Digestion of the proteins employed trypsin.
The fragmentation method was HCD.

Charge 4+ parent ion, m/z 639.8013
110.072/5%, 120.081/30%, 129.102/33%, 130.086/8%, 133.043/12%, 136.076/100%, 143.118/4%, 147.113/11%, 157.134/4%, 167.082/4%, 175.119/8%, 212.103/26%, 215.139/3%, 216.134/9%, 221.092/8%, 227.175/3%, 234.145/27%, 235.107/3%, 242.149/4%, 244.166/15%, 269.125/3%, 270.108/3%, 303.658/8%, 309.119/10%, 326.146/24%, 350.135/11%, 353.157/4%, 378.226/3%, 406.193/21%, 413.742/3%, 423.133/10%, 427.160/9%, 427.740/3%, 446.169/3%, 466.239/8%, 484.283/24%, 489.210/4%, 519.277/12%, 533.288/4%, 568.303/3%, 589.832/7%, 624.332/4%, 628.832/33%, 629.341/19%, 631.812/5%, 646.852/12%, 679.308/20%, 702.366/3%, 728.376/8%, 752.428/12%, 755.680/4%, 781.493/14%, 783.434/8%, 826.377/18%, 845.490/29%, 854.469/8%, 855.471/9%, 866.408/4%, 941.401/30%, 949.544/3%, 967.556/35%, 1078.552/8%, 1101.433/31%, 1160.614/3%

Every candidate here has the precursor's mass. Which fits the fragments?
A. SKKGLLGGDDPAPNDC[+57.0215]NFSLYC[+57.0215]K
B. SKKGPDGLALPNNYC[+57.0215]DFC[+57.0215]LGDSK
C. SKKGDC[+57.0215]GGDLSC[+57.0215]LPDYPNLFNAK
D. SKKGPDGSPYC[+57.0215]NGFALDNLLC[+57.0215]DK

Choose B, SKKGPDGLALPNNYC[+57.0215]DFC[+57.0215]LGDSK.

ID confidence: confident, 99%
Peak annotations: {"120.081": "imm F", "129.102": "y_1-H2O", "130.086": "y_1-NH3", "133.043": "imm C(cam)", "136.076": "imm Y", "147.113": "y_1", "212.103": "int PN", "216.134": "b_2", "234.145": "y_2", "242.149": "int GLA", "270.108": "int GPD", "326.146": "int PNN", "406.193": "y_4", "423.133": "int C[+57.0215]DF", "427.740": "b_9++", "446.169": "int C[+57.0215]LGD", "484.283": "b_10++", "489.210": "int PNNY", "519.277": "y_5", "589.832": "b_12++", "646.852": "b_13++", "679.308": "y_6", "728.376": "b_14++", "783.434": "b_8", "826.377": "y_7", "854.469": "b_9", "855.471": "b_9 isotope", "941.401": "y_8", "949.544": "b_10-H2O", "967.556": "b_10", "1101.433": "y_9"}